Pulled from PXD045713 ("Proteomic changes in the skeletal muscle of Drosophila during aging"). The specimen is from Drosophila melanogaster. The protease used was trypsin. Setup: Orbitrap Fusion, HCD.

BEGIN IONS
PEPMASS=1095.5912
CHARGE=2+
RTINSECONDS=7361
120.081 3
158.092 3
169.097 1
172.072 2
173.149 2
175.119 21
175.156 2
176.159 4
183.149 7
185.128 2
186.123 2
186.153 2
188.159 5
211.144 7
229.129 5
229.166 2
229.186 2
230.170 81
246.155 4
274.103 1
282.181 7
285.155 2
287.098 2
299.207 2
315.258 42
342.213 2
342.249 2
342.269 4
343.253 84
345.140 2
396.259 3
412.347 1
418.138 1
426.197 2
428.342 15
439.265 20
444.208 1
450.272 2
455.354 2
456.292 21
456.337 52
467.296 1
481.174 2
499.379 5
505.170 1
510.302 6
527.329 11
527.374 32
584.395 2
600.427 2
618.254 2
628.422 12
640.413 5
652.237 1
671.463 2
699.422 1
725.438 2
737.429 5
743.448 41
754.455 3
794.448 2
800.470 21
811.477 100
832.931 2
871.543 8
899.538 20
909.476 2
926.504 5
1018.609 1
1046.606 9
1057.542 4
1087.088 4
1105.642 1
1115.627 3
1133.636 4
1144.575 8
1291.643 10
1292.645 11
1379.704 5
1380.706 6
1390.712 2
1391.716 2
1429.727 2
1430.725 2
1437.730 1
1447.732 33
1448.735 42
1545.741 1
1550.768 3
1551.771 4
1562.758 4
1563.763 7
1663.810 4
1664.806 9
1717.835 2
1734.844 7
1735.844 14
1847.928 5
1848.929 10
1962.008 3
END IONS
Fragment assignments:
immonium F: 120.08
y1-NH3: 158.09
internal AP: 169.10
internal GN: 172.07
y1: 175.12
internal PL-CO: 183.15
internal IA: 185.13
internal PL: 211.14
y2-NH3: 229.13
cleaved tag: 230.17
y2: 246.16
internal TDG: 274.10
internal IAP: 282.18
internal GNI: 285.16
internal DGN: 287.10
a1: 315.26
y3-NH3: 342.21
b1: 343.25
internal ATDG: 345.14
internal MDGN: 418.14
a2: 428.34
y4-NH3: 439.27
y4: 456.29
b2: 456.34
internal FSMD: 481.17
a3: 499.38
y5-NH3: 510.30
y5: 527.33
b3: 527.37
a4: 600.43
b4: 628.42
y6: 640.41
b5-H2O: 725.44
y7-NH3: 737.43
b5: 743.45
y7: 754.46
y8-NH3: 794.45
b6: 800.47
y8: 811.48
a7: 871.54
b7: 899.54
y9-NH3: 909.48
y9: 926.50
a8: 1018.61
b8: 1046.61
y10: 1057.54
a9: 1105.64
b9-H2O: 1115.63
b9: 1133.64
y11: 1144.58
y12: 1291.64
y12 isotope: 1292.65
b11: 1379.70
b11 isotope: 1380.71
y13: 1390.71
y13 isotope: 1391.72
y14-H2O: 1429.73
y14-H2O isotope: 1430.73
y14: 1447.73
y14 isotope: 1448.74
y15-NH3: 1545.74
b13: 1550.77
b13 isotope: 1551.77
y15: 1562.76
y15 isotope: 1563.76
y16: 1663.81
y16 isotope: 1664.81
y17: 1734.84
y17 isotope: 1735.84
y18: 1847.93
y18 isotope: 1848.93
Assignment: [TMT6plex]-LIATDGVFSMDGNIAPLAR - 0.99
Elemental formula: C94[13C]4H161N24[15N]O29S
Precursor mass error: -1.8 ppm
Backbone bonds with an ion: 17 of 18
From protein: 2-amino-3-ketobutyrate coenzyme A ligase, mitochondrial (Gcat, Q9VTN9)
Neutral mass: 2189.168 Da
Stretches of unproven order: P16-L17